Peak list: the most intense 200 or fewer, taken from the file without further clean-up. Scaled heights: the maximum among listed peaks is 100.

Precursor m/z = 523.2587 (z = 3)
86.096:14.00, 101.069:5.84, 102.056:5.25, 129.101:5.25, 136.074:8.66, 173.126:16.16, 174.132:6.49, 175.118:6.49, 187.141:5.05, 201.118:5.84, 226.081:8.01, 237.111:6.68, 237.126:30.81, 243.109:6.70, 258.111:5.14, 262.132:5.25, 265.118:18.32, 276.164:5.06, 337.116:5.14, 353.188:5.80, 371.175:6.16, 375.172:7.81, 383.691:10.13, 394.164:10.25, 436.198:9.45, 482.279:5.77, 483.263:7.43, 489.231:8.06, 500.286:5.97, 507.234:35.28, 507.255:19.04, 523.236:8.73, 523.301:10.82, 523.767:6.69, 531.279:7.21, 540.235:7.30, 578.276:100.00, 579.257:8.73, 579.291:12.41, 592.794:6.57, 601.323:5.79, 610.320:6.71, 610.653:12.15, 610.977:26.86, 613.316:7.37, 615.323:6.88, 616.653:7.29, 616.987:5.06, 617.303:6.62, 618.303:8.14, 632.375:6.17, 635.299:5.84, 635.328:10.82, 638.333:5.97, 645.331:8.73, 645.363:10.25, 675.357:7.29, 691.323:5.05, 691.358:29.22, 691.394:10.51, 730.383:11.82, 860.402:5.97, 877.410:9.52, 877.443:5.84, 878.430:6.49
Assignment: TYELQNQLAAC(cam)TR
Certainty: 99%
Mods: carbamidomethylation on C11 | Formula: C65H106N20O23S | Precursor mass error: +5.2 ppm | Share of listed intensity explained: 49% | Cleavages seen: 10 of 12 | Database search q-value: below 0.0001 | Species: Homo sapiens
What each peak is: 175.118 = y1, 276.164 = y2, 436.198 = y3, 507.234 = y4, 578.276 = y5, 691.358 = y6, 265.118 = b2, 394.164 = b3, 507.255 = b4, 635.299 = b5, 877.410 = b7, 579.291 = y10-NH3++, 489.231 = b4-H2O, 617.303 = b5-H2O, 237.126 = a2, 243.109 = int(QN), 86.096 = imm L/I, 102.056 = imm E, 136.074 = imm Y

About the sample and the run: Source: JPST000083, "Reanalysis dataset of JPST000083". Sample from Homo sapiens. Deep proteome profiling of a human induced pluripotent stem cell line by single-shot LC-MS/MS on a two-meter monolithic silica C18 capillary column without prefractionation. there are no experimental groups. Experimental condition: strain: 414C2 induced pluripotent stem cell line; material: cells. Proteolysis was carried out with trypsin. Measurements were performed with TripleTOF 5600 as the instrument.